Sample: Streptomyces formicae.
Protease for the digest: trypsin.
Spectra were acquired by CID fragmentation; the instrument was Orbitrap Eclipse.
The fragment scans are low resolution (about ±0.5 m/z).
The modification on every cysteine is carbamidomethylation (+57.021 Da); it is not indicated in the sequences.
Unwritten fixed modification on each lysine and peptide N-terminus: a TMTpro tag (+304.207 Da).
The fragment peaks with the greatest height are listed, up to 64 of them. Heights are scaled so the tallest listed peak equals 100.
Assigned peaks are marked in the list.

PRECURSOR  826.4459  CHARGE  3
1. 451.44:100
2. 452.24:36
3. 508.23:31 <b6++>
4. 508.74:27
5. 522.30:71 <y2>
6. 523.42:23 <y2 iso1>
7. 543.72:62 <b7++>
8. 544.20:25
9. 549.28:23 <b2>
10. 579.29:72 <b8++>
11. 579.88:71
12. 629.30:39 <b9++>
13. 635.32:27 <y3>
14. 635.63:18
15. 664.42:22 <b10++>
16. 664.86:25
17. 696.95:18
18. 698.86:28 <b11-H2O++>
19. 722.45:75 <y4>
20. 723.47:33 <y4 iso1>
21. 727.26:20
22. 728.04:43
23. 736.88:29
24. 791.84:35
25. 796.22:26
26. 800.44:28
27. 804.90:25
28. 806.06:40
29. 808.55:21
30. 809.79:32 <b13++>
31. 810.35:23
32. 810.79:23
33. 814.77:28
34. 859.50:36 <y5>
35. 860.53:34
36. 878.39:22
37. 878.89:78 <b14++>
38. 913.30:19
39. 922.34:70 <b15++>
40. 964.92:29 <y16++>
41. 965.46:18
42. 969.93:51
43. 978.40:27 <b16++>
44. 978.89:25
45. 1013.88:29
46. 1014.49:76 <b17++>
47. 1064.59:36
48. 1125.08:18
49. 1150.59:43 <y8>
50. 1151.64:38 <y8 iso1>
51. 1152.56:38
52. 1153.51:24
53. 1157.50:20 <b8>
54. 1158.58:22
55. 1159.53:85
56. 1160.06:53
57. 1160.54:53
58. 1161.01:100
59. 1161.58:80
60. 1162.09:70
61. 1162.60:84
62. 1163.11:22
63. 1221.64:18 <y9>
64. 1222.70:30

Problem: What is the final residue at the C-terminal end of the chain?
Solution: K, lysine.

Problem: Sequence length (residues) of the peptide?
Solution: 18 residues long.

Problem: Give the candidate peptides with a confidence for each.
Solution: EDSEHLAAVASGFHSLAK, 0.99

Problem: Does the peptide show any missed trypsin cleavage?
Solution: Zero.

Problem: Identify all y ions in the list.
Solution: y2, y3, y4, y5, y8, y9 and y16.